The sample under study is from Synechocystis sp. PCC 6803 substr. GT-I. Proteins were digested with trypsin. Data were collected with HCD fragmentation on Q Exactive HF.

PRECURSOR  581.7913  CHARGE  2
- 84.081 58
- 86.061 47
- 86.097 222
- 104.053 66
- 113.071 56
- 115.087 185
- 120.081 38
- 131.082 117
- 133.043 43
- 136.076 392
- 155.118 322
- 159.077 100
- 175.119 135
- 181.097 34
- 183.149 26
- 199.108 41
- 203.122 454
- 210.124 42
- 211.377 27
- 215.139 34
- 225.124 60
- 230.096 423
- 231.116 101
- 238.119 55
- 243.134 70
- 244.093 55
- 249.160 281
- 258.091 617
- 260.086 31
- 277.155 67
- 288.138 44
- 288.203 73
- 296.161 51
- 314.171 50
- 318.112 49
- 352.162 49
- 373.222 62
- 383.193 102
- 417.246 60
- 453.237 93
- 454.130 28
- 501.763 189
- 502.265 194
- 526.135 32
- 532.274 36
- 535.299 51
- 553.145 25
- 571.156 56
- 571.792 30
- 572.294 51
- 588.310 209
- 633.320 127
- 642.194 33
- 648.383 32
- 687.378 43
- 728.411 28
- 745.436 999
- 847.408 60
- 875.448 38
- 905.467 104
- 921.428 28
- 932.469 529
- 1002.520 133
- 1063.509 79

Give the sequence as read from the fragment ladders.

The precursor sits at m/z 581.7913 with charge 2+, so the neutral mass is 1161.568 Da.

For the y series, read from the C-terminus and start from water plus a proton (19.018):
y1 175.119: +156.101 = R
y2 288.203: +113.084 = L/I
y3 417.246: +129.043 = E
y4 532.274: +115.028 = D
y5 633.320: +101.046 = T
y7 875.448: +242.128 = a gap (could be E + L/I, or K + N, in either order)
y8 932.469: +57.021 = G
y9 1063.509: +131.040 = M
The whole peptide (MH+) lies 99.07 above the last y ion, matching V

In the b series, reading runs from the N-terminus and begins at a proton (1.007):
b2 231.116: +230.109 = a gap (could be E + T, or M + V, in either order)
b3 288.138: +57.022 = G

Sequence with mass gaps: VMG[gap 242.128]TDELR. Mass does not tell L from I, so L stands for either.

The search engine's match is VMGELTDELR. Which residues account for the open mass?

- EL: calculated 242.127, observed 242.128
Total: 1161.570 Da calculated, 1161.568 Da from the precursor.

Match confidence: 99%
Interpreted peaks:
86.097 → immonium L/I
104.053 → immonium M
175.119 → y1
203.122 → a2
231.116 → b2
288.138 → b3
288.203 → y2
318.112 → int MGE
417.246 → y3
532.274 → y4
633.320 → y5
875.448 → y7
932.469 → y8
1063.509 → y9